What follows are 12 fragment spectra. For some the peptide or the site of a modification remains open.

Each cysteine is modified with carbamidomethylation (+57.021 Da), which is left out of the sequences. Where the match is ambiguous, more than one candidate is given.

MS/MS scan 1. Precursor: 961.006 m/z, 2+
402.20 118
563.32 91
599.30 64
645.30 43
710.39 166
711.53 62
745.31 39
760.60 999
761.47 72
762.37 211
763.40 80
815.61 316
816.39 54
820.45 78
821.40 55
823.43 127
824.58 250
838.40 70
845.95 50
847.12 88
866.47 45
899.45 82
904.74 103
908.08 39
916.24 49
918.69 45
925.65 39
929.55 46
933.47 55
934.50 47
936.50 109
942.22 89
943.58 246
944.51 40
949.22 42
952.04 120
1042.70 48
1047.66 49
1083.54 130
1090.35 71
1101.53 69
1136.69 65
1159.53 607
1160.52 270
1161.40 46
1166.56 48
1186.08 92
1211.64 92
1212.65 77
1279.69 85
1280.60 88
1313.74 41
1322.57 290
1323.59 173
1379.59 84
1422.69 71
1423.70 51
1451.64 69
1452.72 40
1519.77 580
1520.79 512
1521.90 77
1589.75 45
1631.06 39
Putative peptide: ICQPPNQFLLFTDISK [high]
Modified residues: only the fixed ones | Matched intensity: 49%
What each peak is: [(402.20, "b3"), (563.32, "y5"), (710.39, "y6 or b6"), (760.60, "y13^2"), (815.61, "y14-H2O^2"), (820.45, "b7-H2O"), (823.43, "y7"), (824.58, "y14^2"), (838.40, "b7"), (904.74, "y15^2"), (936.50, "y8"), (952.04, "precursor-H2O^2"), (1083.54, "y9"), (1211.64, "y10 or b10"), (1422.69, "y12"), (1423.70, "y12 13C"), (1519.77, "y13"), (1520.79, "y13 13C")]

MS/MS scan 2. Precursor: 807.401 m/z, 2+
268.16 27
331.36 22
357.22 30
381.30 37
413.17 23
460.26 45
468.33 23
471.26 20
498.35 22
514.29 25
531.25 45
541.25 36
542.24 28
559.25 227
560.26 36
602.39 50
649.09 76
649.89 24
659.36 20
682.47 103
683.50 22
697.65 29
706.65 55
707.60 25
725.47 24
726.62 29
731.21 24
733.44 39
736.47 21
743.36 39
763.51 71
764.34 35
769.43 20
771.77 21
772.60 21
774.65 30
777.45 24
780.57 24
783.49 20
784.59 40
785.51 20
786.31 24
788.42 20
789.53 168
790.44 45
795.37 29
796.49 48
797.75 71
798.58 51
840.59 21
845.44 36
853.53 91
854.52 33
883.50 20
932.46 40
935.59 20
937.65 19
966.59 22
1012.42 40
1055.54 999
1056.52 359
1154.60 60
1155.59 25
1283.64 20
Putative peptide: MAQEVPINEPWTAK [very high]
Modified residues: none | Matched intensity: 53%
What each peak is: [(460.26, "b4"), (531.25, "a5"), (541.25, "b5-H2O"), (559.25, "b5"), (560.26, "b5 13C"), (602.39, "y5"), (769.43, "b7"), (845.44, "y7"), (883.50, "b8"), (1012.42, "b9"), (1055.54, "y9"), (1056.52, "y9 13C"), (1154.60, "y10"), (1155.59, "y10 13C"), (1283.64, "y11")]

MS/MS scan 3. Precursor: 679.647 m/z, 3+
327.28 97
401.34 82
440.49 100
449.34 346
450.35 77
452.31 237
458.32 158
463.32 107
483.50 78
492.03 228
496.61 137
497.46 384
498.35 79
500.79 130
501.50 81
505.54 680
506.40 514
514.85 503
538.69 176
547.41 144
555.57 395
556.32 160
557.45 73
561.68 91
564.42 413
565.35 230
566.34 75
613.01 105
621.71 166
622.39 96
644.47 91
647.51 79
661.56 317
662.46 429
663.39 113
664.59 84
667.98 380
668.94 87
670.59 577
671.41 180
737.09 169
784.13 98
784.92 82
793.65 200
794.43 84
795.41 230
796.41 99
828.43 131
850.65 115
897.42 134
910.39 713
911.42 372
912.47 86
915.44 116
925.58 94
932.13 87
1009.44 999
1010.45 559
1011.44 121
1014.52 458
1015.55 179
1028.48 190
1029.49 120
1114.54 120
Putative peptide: ERDNQANSIVDDDINYR [very high]
Modified residues: none | Matched intensity: 55%
What each peak is: [(449.34, "b8-H2O^2"), (452.31, "y3"), (458.32, "b8^2"), (505.54, "y8^2"), (514.85, "b9^2"), (561.68, "y9^2"), (564.42, "b10^2"), (565.35, "y4"), (566.34, "y4 13C"), (613.01, "b11-H2O^2"), (621.71, "b11^2"), (662.46, "y11^2"), (737.09, "b13^2"), (793.65, "b14^2"), (795.41, "y6"), (796.41, "y6 13C"), (828.43, "b7"), (850.65, "b15^2"), (897.42, "b8-H2O"), (910.39, "y7"), (911.42, "y7 13C"), (915.44, "b8"), (932.13, "b16^2"), (1009.44, "y8"), (1010.45, "y8 13C"), (1028.48, "b9"), (1029.49, "b9 13C")]

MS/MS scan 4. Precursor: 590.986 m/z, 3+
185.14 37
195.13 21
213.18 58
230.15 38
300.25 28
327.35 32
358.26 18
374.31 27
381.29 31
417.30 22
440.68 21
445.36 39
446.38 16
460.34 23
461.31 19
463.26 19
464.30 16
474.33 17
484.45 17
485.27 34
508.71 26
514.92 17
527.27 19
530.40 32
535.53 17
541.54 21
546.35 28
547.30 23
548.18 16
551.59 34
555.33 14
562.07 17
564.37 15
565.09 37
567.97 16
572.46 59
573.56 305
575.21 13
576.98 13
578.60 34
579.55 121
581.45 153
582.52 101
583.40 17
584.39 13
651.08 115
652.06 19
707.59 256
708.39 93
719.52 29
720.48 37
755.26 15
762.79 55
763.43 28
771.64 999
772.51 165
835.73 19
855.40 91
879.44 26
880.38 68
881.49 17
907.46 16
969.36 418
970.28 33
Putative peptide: TQQIQLQEQEITRR [high]
Modified residues: none | Matched intensity: 51%
What each peak is: [(213.18, "b2-NH3"), (230.15, "b2"), (485.27, "b8^2"), (530.40, "y8^2"), (581.45, "b5-H2O"), (651.08, "y10^2"), (707.59, "y11^2"), (771.64, "y12^2"), (969.36, "b8"), (970.28, "b8 13C")]

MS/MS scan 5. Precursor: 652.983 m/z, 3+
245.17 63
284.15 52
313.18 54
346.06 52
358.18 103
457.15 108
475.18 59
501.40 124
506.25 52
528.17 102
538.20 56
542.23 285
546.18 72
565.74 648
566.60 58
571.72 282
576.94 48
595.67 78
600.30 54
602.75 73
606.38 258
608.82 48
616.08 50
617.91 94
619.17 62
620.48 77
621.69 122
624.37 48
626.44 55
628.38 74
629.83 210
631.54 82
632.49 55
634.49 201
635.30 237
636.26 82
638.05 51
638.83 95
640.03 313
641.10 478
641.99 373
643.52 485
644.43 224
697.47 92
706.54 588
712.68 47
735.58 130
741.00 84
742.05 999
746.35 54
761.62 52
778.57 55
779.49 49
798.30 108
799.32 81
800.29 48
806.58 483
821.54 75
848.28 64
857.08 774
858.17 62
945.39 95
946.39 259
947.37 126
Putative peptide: DETEAEAPIPQVESGEKK [high]
Modified residues: none | Matched intensity: 44%
What each peak is: [(245.17, "b2"), (346.06, "b3"), (457.15, "b4-H2O"), (475.18, "b4"), (501.40, "y9^2"), (528.17, "b5-H2O"), (546.18, "b5"), (571.72, "y16^3"), (606.38, "y11^2"), (641.10, "b12^2"), (697.47, "y13-H2O^2"), (706.54, "y13^2"), (742.05, "y14^2"), (746.35, "b7"), (806.58, "y15^2"), (857.08, "y16^2")]

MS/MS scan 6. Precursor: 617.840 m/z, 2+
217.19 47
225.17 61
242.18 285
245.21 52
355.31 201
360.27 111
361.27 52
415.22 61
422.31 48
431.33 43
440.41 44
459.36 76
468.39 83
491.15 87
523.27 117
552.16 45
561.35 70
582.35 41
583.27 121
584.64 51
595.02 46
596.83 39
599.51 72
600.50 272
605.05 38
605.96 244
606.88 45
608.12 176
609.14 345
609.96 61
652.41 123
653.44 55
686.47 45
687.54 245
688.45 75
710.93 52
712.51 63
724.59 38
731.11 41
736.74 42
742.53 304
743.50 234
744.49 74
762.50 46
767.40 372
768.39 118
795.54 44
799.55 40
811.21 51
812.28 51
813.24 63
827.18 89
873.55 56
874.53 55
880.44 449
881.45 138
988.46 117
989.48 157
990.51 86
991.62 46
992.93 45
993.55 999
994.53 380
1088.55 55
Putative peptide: LQLLDETFQK [very high]
Modified residues: none | Matched intensity: 53%
What each peak is: [(225.17, "b2-NH3"), (242.18, "b2"), (355.31, "b3"), (422.31, "y3"), (440.41, "a4"), (468.39, "b4"), (523.27, "y4"), (561.35, "y9^2"), (583.27, "b5"), (609.14, "precursor-H2O^2"), (652.41, "y5"), (653.44, "y5 13C"), (712.51, "b6"), (767.40, "y6"), (768.39, "y6 13C"), (795.54, "b7-H2O"), (880.44, "y7"), (881.45, "y7 13C"), (993.55, "y8"), (994.53, "y8 13C"), (1088.55, "b9")]

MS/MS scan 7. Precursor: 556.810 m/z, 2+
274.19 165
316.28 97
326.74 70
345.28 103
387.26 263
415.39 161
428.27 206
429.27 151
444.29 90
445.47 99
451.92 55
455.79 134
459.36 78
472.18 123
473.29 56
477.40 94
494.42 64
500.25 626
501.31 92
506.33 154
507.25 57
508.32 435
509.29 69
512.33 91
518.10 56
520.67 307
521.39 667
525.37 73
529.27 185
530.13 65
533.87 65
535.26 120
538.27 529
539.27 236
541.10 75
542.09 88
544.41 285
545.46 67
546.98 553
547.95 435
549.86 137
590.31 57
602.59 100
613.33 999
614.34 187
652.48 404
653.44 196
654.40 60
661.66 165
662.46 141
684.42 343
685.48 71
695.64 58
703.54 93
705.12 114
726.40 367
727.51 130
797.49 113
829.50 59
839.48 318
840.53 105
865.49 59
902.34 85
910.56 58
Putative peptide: unidentified

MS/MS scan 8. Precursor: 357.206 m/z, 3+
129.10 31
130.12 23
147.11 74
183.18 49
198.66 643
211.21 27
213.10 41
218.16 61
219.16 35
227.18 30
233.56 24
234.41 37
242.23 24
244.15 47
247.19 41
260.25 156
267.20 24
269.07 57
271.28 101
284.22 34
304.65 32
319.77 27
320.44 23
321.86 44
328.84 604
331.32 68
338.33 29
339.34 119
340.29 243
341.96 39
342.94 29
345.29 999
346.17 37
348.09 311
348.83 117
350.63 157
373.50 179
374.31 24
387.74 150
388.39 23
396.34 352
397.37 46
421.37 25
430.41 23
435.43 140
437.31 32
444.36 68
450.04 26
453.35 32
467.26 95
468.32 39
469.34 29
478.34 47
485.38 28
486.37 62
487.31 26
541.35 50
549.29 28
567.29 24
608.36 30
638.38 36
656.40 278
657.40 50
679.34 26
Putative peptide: EAGRPDAILK [very high]
Modified residues: none | Matched intensity: 30%
What each peak is: [(147.11, "y1"), (242.23, "y2-H2O"), (260.25, "y2"), (271.28, "y5-H2O^2"), (328.84, "y6^2"), (340.29, "b7-H2O^2"), (373.50, "y3"), (374.31, "y3 13C"), (435.43, "y8^2"), (444.36, "y4"), (656.40, "y6"), (657.40, "y6 13C")]

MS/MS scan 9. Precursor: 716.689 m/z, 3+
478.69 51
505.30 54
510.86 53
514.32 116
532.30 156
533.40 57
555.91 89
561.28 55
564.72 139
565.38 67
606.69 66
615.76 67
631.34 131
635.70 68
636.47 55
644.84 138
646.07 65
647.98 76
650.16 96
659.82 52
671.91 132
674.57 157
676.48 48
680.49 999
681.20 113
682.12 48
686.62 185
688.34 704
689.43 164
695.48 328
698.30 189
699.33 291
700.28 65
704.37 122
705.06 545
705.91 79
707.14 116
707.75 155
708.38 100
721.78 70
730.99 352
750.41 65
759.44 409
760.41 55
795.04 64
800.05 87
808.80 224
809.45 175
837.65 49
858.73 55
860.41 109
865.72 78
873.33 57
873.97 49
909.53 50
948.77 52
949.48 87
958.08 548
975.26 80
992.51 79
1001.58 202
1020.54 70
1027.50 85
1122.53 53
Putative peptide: DLRPCLNSATCTAGVNALSK [very high]
Modified residues: only the fixed ones | Matched intensity: 45%
What each peak is: [(510.86, "y10^2"), (514.32, "b9^2 or y5-H2O"), (532.30, "y5"), (533.40, "y5 13C"), (555.91, "b10-H2O^2"), (561.28, "y11^2"), (564.72, "b10^2"), (631.34, "y6"), (644.84, "b11^2"), (688.34, "y7"), (689.43, "y7 13C"), (695.48, "b12^2"), (730.99, "b13^2"), (759.44, "y8"), (760.41, "y8 13C"), (800.05, "b15-H2O^2"), (808.80, "b15^2"), (860.41, "y9"), (958.08, "b18^2"), (1001.58, "b19^2"), (1020.54, "y10"), (1027.50, "b9")]

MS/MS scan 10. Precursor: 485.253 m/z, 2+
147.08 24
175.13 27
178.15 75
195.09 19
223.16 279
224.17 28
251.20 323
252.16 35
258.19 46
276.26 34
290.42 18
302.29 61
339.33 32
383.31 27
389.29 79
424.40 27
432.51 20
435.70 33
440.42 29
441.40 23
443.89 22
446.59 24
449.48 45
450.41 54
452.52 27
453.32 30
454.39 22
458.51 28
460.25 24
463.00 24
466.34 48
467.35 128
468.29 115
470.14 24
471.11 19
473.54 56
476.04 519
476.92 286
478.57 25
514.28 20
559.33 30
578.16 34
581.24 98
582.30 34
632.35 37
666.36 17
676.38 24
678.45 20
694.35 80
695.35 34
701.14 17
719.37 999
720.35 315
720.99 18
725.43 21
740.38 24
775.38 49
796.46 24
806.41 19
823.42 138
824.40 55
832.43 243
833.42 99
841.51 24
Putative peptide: HISNELEK [very high]
Modified residues: none | Matched intensity: 66%
What each peak is: [(147.08, "y1"), (223.16, "a2"), (251.20, "b2"), (258.19, "y2-H2O"), (276.26, "y2"), (389.29, "y3"), (476.04, "precursor-H2O^2"), (581.24, "b5"), (582.30, "b5 13C"), (632.35, "y5"), (676.38, "b6-H2O"), (694.35, "b6"), (695.35, "b6 13C"), (719.37, "y6"), (720.35, "y6 13C"), (806.41, "b7-NH3"), (823.42, "b7"), (824.40, "b7 13C"), (832.43, "y7"), (833.42, "y7 13C")]

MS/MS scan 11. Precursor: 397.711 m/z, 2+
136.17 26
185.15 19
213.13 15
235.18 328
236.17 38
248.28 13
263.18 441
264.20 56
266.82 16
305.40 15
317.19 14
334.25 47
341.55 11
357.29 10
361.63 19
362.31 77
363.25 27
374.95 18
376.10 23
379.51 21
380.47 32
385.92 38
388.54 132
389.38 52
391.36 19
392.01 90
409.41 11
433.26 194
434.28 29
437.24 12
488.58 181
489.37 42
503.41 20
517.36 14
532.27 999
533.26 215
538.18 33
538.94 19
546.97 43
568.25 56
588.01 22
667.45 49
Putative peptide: YVVGSNR [high]
Modified residues: none | Matched intensity: 71%
What each peak is: [(235.18, "a2"), (263.18, "b2"), (334.25, "a3"), (362.31, "b3"), (363.25, "b3 13C"), (376.10, "y3"), (388.54, "precursor-H2O^2"), (433.26, "y4"), (434.28, "y4 13C"), (532.27, "y5"), (533.26, "y5 13C")]

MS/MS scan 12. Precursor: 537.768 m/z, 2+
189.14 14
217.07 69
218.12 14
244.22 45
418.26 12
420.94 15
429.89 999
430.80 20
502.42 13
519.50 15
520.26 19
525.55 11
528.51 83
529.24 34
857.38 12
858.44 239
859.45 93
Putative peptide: SEPETLAEAK [high]
Modified residues: none | Matched intensity: 88%
What each peak is: [(217.07, "b2"), (418.26, "y4"), (429.89, "y8^2"), (528.51, "precursor-H2O^2"), (857.38, "b8"), (858.44, "y8"), (859.45, "y8 13C")]

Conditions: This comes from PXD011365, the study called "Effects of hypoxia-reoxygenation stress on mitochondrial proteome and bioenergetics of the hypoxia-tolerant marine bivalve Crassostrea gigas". Species sampled: Magallana gigas. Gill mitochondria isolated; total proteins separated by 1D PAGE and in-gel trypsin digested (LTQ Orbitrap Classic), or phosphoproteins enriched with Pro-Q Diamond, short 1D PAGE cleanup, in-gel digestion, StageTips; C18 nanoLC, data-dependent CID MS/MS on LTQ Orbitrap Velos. The protease here was trypsin. MS2 resolution: low (0.5 m/z tolerance).